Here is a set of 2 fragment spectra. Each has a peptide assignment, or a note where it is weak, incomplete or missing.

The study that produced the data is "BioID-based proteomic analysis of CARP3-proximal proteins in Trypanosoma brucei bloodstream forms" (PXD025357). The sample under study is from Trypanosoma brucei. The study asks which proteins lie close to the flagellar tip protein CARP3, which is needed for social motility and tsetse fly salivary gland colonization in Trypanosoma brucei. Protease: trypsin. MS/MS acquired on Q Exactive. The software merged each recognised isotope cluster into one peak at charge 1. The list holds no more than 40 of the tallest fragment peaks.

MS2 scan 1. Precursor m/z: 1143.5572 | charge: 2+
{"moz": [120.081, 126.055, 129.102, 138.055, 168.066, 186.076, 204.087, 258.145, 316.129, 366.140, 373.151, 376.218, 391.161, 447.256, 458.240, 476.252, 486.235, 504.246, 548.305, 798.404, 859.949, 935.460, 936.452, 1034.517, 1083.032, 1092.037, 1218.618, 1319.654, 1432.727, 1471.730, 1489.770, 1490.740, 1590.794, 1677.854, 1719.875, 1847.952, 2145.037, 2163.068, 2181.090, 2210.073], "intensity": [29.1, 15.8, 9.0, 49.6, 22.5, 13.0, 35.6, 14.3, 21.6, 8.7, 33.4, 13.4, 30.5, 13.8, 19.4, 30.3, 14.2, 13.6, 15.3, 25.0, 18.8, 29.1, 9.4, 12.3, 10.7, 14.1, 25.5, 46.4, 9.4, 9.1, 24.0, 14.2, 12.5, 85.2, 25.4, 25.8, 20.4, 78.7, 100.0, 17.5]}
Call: EGFGISTGLM(+57.02)TTVHSYTATQK, very low, 35%
Fragment assignments:
120.081: immonium F
129.102: y(1)-H2O
258.145: y(2)-NH3
316.129: b(3)-H2O
373.151: b(4)-H2O
376.218: y(3)
391.161: b(4)
447.256: y(4)
476.252: a(5)
486.235: b(5)-H2O
504.246: b(5)
548.305: y(5)
798.404: y(7)
935.460: y(8)
1034.517: y(9)
1218.618: y(11)-H2O

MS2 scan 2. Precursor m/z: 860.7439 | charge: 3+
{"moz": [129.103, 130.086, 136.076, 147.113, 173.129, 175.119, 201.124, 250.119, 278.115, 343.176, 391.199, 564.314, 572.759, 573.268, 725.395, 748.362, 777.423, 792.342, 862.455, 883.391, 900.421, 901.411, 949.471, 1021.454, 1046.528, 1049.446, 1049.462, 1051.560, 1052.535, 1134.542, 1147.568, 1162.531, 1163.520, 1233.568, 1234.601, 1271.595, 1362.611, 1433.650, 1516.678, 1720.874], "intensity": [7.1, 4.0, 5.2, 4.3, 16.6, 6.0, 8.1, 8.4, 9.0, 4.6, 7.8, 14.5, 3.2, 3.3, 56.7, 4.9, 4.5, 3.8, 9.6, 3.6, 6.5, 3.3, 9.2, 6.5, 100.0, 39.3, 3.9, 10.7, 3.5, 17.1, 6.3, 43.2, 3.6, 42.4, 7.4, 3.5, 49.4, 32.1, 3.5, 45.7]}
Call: SIEMHH(+57.02)EQLAEATPGDNVGFNVK, very low, 30% / SIEMH(+57.02)HEQLAEATPGDNVGFNVK, very low, 30% / SIEM(+57.02)HHEQLAEATPGDNVGFNVK, very low, 5%
Fragment assignments under the best match:
129.103: y(1)-H2O
130.086: y(1)-NH3
147.113: y(1)
173.129: a(2)
201.124: b(2)
564.314: y(5)
572.759: b(9)-H2O++
777.423: y(7)
792.342: b(6)
949.471: y(9)
1021.454: a(8)
1046.528: y(10)
1049.446: b(8)
1134.542: a(9)
1147.568: y(11)
1162.531: b(9)
1233.568: b(10)
1362.611: b(11)
1433.650: b(12)
1516.678: b(13)-H2O